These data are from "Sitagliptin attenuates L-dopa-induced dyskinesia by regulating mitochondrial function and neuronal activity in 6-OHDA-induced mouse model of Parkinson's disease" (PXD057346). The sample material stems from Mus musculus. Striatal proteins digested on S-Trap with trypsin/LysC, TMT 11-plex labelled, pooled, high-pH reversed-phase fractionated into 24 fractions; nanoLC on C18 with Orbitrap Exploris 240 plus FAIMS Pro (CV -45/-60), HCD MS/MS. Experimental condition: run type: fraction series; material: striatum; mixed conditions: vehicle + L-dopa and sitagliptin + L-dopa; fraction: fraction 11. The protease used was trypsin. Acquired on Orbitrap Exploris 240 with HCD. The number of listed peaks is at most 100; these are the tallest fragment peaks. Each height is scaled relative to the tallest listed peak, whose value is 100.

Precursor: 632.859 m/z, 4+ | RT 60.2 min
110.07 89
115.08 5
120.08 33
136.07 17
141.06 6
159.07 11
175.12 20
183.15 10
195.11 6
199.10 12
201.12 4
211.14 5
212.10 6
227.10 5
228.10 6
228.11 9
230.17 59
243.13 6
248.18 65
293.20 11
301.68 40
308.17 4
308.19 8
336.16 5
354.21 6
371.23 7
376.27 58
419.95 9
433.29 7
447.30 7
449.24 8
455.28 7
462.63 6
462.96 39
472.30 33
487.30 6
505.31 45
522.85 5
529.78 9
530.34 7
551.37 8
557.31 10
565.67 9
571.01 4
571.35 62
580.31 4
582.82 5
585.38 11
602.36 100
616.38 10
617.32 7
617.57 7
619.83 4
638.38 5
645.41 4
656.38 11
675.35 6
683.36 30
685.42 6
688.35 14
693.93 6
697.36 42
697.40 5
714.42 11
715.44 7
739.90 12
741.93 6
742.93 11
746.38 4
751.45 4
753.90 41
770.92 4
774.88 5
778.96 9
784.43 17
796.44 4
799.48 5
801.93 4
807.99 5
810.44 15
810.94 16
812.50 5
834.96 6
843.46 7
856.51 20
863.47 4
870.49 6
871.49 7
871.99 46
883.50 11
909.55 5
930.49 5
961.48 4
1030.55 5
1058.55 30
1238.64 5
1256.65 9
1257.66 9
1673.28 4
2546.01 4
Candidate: NK(+229.16)LEESQPTHLIPPLPEK(+229.16)
Certainty: confident, 99%
Elemental formula: C109[13C]8H192N26[15N]2O33 | Matched intensity: 54% | Bond coverage: 15 of 17 | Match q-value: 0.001 | Organism: Mus musculus
Explained peaks: imm(H) = 110.07, int(IP-CO) = 183.15, int(PP) = 195.11, int(PT) = 199.10, int(IP) = 211.14, int(PE) = 227.10, intact tag = 230.17, int(LE) = 243.13, b3++ = 293.20, y3++ = 301.68, int(IPP) = 308.19, int(PTH) = 336.16, y1 = 376.27, int(PTHL) = 449.24, y6++ = 455.28, b2 = 472.30, y2-H2O = 487.30, y2 = 505.31, b7++ = 529.78, b3 = 585.38, y3 = 602.36, b10-H2O++ = 688.35, b10++ = 697.36, b4-NH3 = 697.40, b4 = 714.42, y4 = 715.44, b11++ = 753.90, b12-NH3++ = 801.93, b12++ = 810.44, b12++ M+1 = 810.94, y5 = 812.50, y13-NH3++ = 834.96, b5 = 843.46, y6 = 909.55, b6 = 930.49, a7 = 1030.55, b7 = 1058.55, b9-H2O = 1238.64, b9 = 1256.65, b9 M+1 = 1257.66